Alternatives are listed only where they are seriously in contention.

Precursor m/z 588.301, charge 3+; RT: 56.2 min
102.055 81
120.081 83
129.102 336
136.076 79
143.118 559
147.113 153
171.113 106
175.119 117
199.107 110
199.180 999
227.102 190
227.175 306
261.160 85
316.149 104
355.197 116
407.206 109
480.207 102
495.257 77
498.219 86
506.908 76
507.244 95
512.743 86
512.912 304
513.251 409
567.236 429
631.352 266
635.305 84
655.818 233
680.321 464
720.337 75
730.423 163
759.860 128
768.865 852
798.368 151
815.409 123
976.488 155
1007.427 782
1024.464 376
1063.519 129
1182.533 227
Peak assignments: 147.113 = y1 +K; 635.305 = y5; 798.368 = y6 +Y; 1024.464 = y8 +PE; 1182.533 = y10 +GT; 655.818 = y11++ +K; 720.337 = y12++ +E; 768.865 = y13++ +P; 512.912 = y13+++; 227.175 = b2 +LL; 129.102 = y1-H2O; 759.860 = y13-H2O++; 199.180 = a2; 171.113 = internal TP-CO; 199.107 = internal TP; 227.102 = internal PE; 355.197 = internal PEK; 102.055 = immonium E; 136.076 = immonium Y; 513.251 = y13+++ 13C
Top candidate: LLPEKGTPEYEEMVK, very high
Mods: none
Elemental formula: C79H127N17O26S
Theoretical neutral mass: 1761.8859 Da
Cleavages seen: 8 of 14
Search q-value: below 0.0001
Observed mass: 1761.881 Da
Order not fixed by the main ion series: G6-T7, P8-E9, E11-V14

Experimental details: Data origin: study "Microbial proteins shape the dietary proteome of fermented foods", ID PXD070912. The sample: material: tempeh; extract: SDS lysate, S-Trap tryptic peptides. Proteins were proteolysed with trypsin. For these measurements the instrument was Orbitrap Exploris 480 and fragmentation was done by HCD.